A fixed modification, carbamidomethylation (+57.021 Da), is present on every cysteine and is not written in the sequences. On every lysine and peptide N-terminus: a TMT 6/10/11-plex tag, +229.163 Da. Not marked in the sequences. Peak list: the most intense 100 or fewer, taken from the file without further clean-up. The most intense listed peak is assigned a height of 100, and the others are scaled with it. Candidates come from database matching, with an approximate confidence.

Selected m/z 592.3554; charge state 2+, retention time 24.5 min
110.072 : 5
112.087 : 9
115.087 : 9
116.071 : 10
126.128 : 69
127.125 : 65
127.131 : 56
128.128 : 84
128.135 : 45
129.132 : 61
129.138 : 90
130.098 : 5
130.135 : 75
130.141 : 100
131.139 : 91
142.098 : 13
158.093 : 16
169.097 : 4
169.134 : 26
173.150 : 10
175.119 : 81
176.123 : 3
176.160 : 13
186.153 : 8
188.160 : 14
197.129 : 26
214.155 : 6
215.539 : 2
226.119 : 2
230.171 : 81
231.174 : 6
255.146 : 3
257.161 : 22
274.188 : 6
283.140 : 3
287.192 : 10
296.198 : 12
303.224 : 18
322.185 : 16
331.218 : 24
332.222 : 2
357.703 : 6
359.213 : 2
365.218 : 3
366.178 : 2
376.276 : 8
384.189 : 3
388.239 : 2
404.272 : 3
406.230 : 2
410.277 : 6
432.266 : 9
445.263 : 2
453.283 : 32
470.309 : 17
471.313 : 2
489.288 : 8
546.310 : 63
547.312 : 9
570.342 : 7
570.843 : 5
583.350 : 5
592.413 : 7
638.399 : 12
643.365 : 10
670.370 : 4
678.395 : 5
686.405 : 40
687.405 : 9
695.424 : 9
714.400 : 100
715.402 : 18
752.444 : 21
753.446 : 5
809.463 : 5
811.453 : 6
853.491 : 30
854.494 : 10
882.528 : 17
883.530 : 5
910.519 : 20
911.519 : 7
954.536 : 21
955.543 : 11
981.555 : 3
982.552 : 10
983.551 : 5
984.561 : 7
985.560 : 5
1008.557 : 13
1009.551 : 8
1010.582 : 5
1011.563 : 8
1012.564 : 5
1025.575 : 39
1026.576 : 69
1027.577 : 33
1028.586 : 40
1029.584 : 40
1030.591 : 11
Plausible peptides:
1) TTGGPAPVVR | 0.99
Modifications: only the fixed ones
Formula: C49[13C]4H91N14[15N]O15
Calculated mass: 1182.6924 Da
Mass error: +3.3 ppm
Organism: Mus musculus
Residues the ladder does not order: none
What each peak is:
ion	m/z
y1+ +R	175.119
y2+ +V	274.188
y4+ +PV	470.309
y6+ +PA	638.399
y7+ +G	695.424
y8+ +G	752.444
y9+ +T	853.491
b1+ +T	331.218
b2+ +T	432.266
b3+ +G	489.288
b4+ +G	546.310
b5+ +P	643.365
b6+ +A	714.400
b7+ +P	811.453
b8+ +V	910.519
y1-NH3+	158.093
y2-NH3+	257.161
y4-NH3+	453.283
y7-NH3+	678.395
a1+	303.224
a2+	404.272
a6+	686.405
a8+	882.528
parent-H2O++	583.350
int. PA	169.097
int. PV-CO	169.134
int. PV	197.129
int. GPA	226.119
int. GGPA	283.140
int. PVV	296.198
int. PAPV	365.218
immonium R-NH3	112.087
whole tag	230.171
reporter	126.128
reporter	127.125
reporter	127.131
reporter	128.128
reporter	128.135
reporter	129.132
reporter	129.138
reporter	130.135
reporter	130.141
reporter	131.139
y1+ isotope	176.123
whole tag isotope	231.174
b1+ isotope	332.222
y4+ isotope	471.313
b4+ isotope	547.312
a6+ isotope	687.405
b6+ isotope	715.402
y8+ isotope	753.446
y9+ isotope	854.494
a8+ isotope	883.530
b8+ isotope	911.519

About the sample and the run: The biological source of the sample is Mus musculus. The sample: material: skeletal muscle. Cleavage enzyme: trypsin. The data come from Q Exactive HF.